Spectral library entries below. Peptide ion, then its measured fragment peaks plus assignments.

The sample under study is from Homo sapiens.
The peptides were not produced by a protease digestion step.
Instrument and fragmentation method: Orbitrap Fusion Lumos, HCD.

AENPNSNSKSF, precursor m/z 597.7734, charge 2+
110.0712 = 1552
112.0502 = 1826
115.0865 = 947
116.0702 = 910
120.0806 = 1638 <F immonium>
127.0862 = 2318
129.0656 = 1016
129.1023 = 7939
141.0659 = 1464
145.0970 = 1453
152.0565 = 2800
155.0811 = 1951
157.0968 = 938
159.0761 = 2810
166.0860 = 938 <y1>
167.0812 = 890
171.0763 = 1608
173.0917 = 3005 <a2>
175.0861 = 1340
178.2146 = 1392
186.0875 = 1056
186.1237 = 1171
187.0715 = 3545
187.1074 = 2229
189.0866 = 986
201.0865 = 5625 <b2>
203.0812 = 1769
212.1027 = 1696
216.1343 = 1064
221.0919 = 3291
226.0813 = 1194
226.1183 = 1086
229.1170 = 1206
242.1133 = 1262
253.1181 = 1945 <y2>
286.1392 = 1180
299.1339 = 1045 <int. PNS>
300.1181 = 980
302.0984 = 6768
306.0487 = 907
315.1290 = 2800 <b3>
317.1814 = 983
349.1862 = 1641
373.1720 = 1158
383.1933 = 1632
440.7109 = 3916 <y8++>
468.2441 = 1094 <y4>
468.7296 = 1410
481.7381 = 1122
485.8154 = 903
497.7335 = 1250 <y9++>
504.7543 = 3025
520.2452 = 1108
553.6023 = 1113
558.9631 = 1145
576.6551 = 1884
579.7839 = 988
588.7769 = 1949
589.8063 = 1475
592.3151 = 955
628.3062 = 2175 <int. PNSNSK>
652.3020 = 1197
665.3616 = 2247
669.3182 = 1597 <y6>
682.8185 = 986
690.8376 = 1069
691.3376 = 1090
704.8363 = 6938
711.0165 = 1776
711.3470 = 3245
714.3420 = 1047
718.3767 = 986
741.9116 = 1313
742.3506 = 1265
744.3516 = 1595
748.8536 = 1190
749.3533 = 1342
753.3609 = 1055
754.3502 = 1010
758.3820 = 906
767.6950 = 1121
773.9093 = 2527
776.3937 = 1242
783.3655 = 1770 <y7>
787.3737 = 1030
794.4033 = 5269
802.9042 = 1440
824.3984 = 983
838.4048 = 1138
863.3914 = 1442 <y8-NH3>
880.4155 = 10000 <y8>
893.4691 = 1193
936.4553 = 1026
974.4838 = 3149
977.4262 = 1078 <y9-NH3>
992.4888 = 1073
994.4597 = 2258 <y9>
1008.4973 = 2537
1011.4678 = 1019
1134.4681 = 1284
Match probability: 99%

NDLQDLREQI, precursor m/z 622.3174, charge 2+
110.0714 = 1437
115.0864 = 500
117.0572 = 587
120.0809 = 1830
127.0861 = 507
129.0658 = 459
129.1023 = 4900
131.1178 = 444
132.1014 = 536 <y1>
136.0756 = 2722
152.0563 = 811
159.0759 = 521
165.0541 = 674
166.0859 = 575
169.0972 = 510
171.0761 = 775
173.1284 = 3386
178.2161 = 1140
182.0811 = 1415
184.0714 = 1371
185.0553 = 776
185.1644 = 752
187.0710 = 454
187.1076 = 446
197.1280 = 508
199.1801 = 479
201.1232 = 2395 <int. DL-CO>
202.0821 = 2292 <a2>
213.1599 = 452
215.1386 = 934
217.0817 = 466
226.1182 = 517
229.1180 = 692 <int. DL>
229.1545 = 673
230.0771 = 6255 <b2>
240.0975 = 738 <int. EQ-H2O>
242.1133 = 444
242.1498 = 1210 <y2-H2O>
243.1336 = 869 <y2-NH3>
244.0915 = 536 <int. QD>
247.1287 = 1248
251.1508 = 517
258.1079 = 541 <int. EQ>
260.1614 = 470 <y2>
298.1392 = 658
325.1501 = 710 <b3-H2O>
326.1339 = 859 <b3-NH3>
342.1785 = 498
343.1610 = 3398 <b3>
357.1771 = 635 <int. DLQ>
361.1845 = 477
385.2249 = 844
399.2232 = 1080
442.2333 = 680 <y7-H2O++>
460.2093 = 448
487.2007 = 707
503.2242 = 510
522.2823 = 1313
545.3051 = 2189 <y4>
585.3605 = 719
586.8231 = 2854
587.3045 = 888
588.8007 = 1406
594.3256 = 454
604.8337 = 8037
606.8132 = 2900
608.3254 = 923
624.8256 = 1542
641.3636 = 457 <y5-NH3>
642.3172 = 640
658.3876 = 4863 <y5>
660.3396 = 496
683.3702 = 521
684.3607 = 1202
738.3807 = 487
755.4059 = 634 <y6-H2O>
756.3928 = 804 <y6-NH3>
769.4475 = 537
770.3787 = 567
773.4153 = 6777 <y6>
788.3908 = 447
797.4410 = 5767
806.9260 = 650
855.4295 = 940 <b7>
883.4614 = 966 <y7-H2O>
884.4527 = 3823 <y7-NH3>
896.5021 = 471
901.4737 = 10000 <y7>
910.5284 = 735
956.4800 = 549 <a8>
963.5593 = 481
984.4730 = 1101 <b8>
992.5263 = 459
997.5483 = 1948
1014.5578 = 4380 <y8>
1043.5653 = 1026
1095.5170 = 457
1112.5380 = 861 <b9>
1129.5830 = 784 <y9>
1139.5709 = 1417
Match probability: 99%

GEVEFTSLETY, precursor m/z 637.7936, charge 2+
110.0712 = 694
120.0809 = 2295 <F immonium>
127.0866 = 1024
129.1023 = 2388
132.1016 = 729
136.0618 = 471
136.0758 = 5283 <Y immonium>
141.0658 = 966
152.0569 = 518
155.0816 = 466
157.0966 = 472
159.0764 = 2300 <a2>
165.0546 = 3572
169.0973 = 541
173.1284 = 1423 <int. SL-CO>
175.0898 = 782
178.2115 = 601
178.2208 = 663
182.0813 = 10000 <y1>
183.1129 = 668 <int. SL-H2O>
183.1489 = 611
185.0921 = 853
187.0714 = 5078 <b2>
187.1075 = 576
187.1436 = 626
199.1808 = 581
201.1232 = 2150 <int. SL>
204.1383 = 565
205.0971 = 494
213.0867 = 908 <int. ET-H2O>
215.1391 = 3418 <int. LE-CO>
221.1284 = 529 <int. FT-CO>
229.1184 = 3091 <int. EV>
231.0975 = 1395 <int. ET>
237.1237 = 878
243.1334 = 1487 <int. LE>
249.1234 = 835 <int. FT>
258.1447 = 498 <a3>
265.1181 = 1250 <y2-H2O>
268.1294 = 648 <b3-H2O>
277.1175 = 571 <int. EF>
283.1281 = 8311 <y2>
284.1608 = 1144
286.1400 = 3579 <b3>
288.1191 = 765
312.1548 = 494 <int. SLE-H2O>
316.1127 = 541
318.1455 = 699
325.1863 = 601
330.1660 = 977 <int. SLE>
334.1397 = 516
344.1810 = 662 <int. LET>
351.2065 = 2441
360.1556 = 708
376.1498 = 1499
376.1873 = 695 <int. VEF>
387.1864 = 803 <a4>
394.1609 = 1170 <y3-H2O>
397.1697 = 479 <b4-H2O>
412.1716 = 645 <y3>
413.2020 = 1128
415.1822 = 1792 <b4>
431.2115 = 1572 <int. TSLE>
435.1882 = 459
447.1870 = 551
449.2411 = 487 <int. FTSL>
470.2262 = 459
489.2353 = 499
497.2365 = 477
507.2474 = 1273 <y4-H2O>
508.2442 = 1368
532.2669 = 493
534.2568 = 778 <a5>
542.2602 = 506
560.2726 = 1135
562.2544 = 729 <b5>
578.2846 = 838
585.2501 = 551
594.2787 = 927 <y5-H2O>
597.2920 = 699
609.3746 = 461
612.2873 = 581 <y5>
615.2935 = 478
628.2637 = 497
645.2881 = 885 <b6-H2O>
659.3386 = 522
663.2997 = 723 <b6>
695.3259 = 668 <y6-H2O>
712.7537 = 659
732.3185 = 599 <b7-H2O>
742.3714 = 663
769.4047 = 505
793.7999 = 567
793.9352 = 668
806.3972 = 598
827.3918 = 677
829.4564 = 750
842.3939 = 891 <y7-H2O>
971.4441 = 601 <y8-H2O>
992.4596 = 606 <b9>
Match probability: 99%

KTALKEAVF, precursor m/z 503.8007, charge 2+
110.0714 = 1400
120.0808 = 1741 <F immonium>
127.0867 = 541
129.1023 = 7001
132.1020 = 1278
136.0757 = 1282
138.0550 = 5474
143.1179 = 694
149.0449 = 507
155.0814 = 1068
166.0862 = 3305 <y1>
171.1130 = 491
173.0919 = 790
185.1285 = 434
189.0870 = 527
202.0533 = 1592
213.1233 = 566 <b2-NH3>
215.1390 = 730
217.0822 = 877
219.0797 = 1743
230.1499 = 704 <b2>
233.1496 = 3300
251.1503 = 422
260.1124 = 535
265.1545 = 702 <y2>
281.0510 = 500
286.1751 = 561
295.6391 = 578
299.0614 = 1492
310.1764 = 1162
334.7275 = 2398
338.1832 = 973
341.2432 = 652
351.6873 = 560
352.1811 = 1172
353.7534 = 691
371.7250 = 522 <b7++>
373.7023 = 906
375.7661 = 933
387.7000 = 856
398.2571 = 783
398.7500 = 1531
406.2264 = 553
407.2294 = 557
407.2626 = 4496
412.2552 = 431 <b8-H2O++>
412.7469 = 540 <b8-NH3++>
414.2712 = 1363 <b4>
415.0366 = 681
421.2609 = 1563 <b8++>
428.2499 = 1930
429.2180 = 656
438.2241 = 428
463.2626 = 531
467.3481 = 1693
471.7715 = 3265
486.2446 = 492
494.7990 = 850 <prec-H2O++>
495.2520 = 753
495.2896 = 1431 <prec-NH3++>
513.3043 = 558
525.3025 = 438
541.3364 = 595
542.3677 = 857 <b5>
543.3138 = 483
565.3089 = 680
573.3737 = 570
585.3749 = 1050
590.2717 = 1027
593.3307 = 733 <y5>
612.3722 = 1343
614.3506 = 1309
628.3666 = 1561
639.3598 = 524
653.3991 = 464 <b6-H2O>
657.3668 = 690
660.4042 = 2845
671.4107 = 527 <b6>
675.3661 = 466
682.4034 = 420
685.4230 = 634
695.4066 = 458
703.3546 = 1349
706.4146 = 582 <y6>
710.3956 = 1208
713.4200 = 2218
725.4246 = 451 <b7-NH3>
742.4456 = 1873 <b7>
746.3958 = 1044
770.4524 = 1635
771.4393 = 1439
774.3926 = 3904
777.4512 = 1651 <y7>
788.4625 = 10000
791.4285 = 656
824.5322 = 1494
841.5154 = 1994 <b8>
857.4318 = 497
875.4401 = 1215
878.4979 = 2283 <y8>
Match probability: 99%